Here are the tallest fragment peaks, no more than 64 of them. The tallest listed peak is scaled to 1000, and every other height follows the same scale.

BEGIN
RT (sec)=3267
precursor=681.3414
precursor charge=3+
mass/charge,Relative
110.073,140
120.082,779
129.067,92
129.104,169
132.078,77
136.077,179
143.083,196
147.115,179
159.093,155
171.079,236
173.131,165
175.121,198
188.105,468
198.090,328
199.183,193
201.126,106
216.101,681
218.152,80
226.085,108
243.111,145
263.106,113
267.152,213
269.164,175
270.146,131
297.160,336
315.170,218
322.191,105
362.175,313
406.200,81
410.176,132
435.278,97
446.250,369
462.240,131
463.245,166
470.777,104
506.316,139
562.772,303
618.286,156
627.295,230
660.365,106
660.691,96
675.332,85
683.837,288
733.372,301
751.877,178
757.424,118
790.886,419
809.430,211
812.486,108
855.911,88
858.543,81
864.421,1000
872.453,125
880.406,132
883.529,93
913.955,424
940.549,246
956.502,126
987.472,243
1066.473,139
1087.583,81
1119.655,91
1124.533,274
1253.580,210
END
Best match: NTVFDVIEHDDNHALFR
Posterior probability: 0.99
Mods: none | Elemental formula: C90H132N26O29 | Precursor mass error: +18.1 ppm | Cleavages seen: 14 of 16 | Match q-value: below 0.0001 | Source protein: Aldose 1-epimerase family protein (KII88_06320, A0AB35FZJ9) | Taxon: Leuconostoc gelidum | Observed mass: 2041.002 Da | Order not fixed by the main ion series: N1-T2, N12-H13
What each peak is: y14^2 (864.421), F immonium (120.082), b2 (216.101), a2 (188.105), y15^2 (913.955), y13^2 (790.886), b3-H2O (297.160), b2-H2O (198.090), internal-VFD (362.175), y9^2 (562.772), y12^2 (733.372), y11^2 (683.837), y9 (1124.533), y8 (987.472), y10^2 (627.295), b3 (315.170), y10 (1253.580), y1 (175.121), internal-TV-CO (173.131), y10-H2O^2 (618.286), H immonium (110.073), y4 (506.316), b4 (462.240), y7 (872.453), y6 (757.424), internal-FD (263.106), internal-TV (201.126), y2 (322.191), y3 (435.278), y14-NH3^2 (855.911), precursor-H2O^3 (675.332)

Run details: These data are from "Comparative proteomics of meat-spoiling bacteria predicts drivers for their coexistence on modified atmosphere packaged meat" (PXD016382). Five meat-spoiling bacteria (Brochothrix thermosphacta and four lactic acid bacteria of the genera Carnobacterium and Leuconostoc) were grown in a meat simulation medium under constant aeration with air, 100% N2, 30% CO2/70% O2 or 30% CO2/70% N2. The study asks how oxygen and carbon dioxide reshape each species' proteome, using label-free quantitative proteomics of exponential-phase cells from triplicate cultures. Sample details: material: bacterial cells; medium: meat simulation medium; time: exponential growth phase. The proteins underwent trypsin digestion. Acquisition: HCD on Q Exactive HF-X.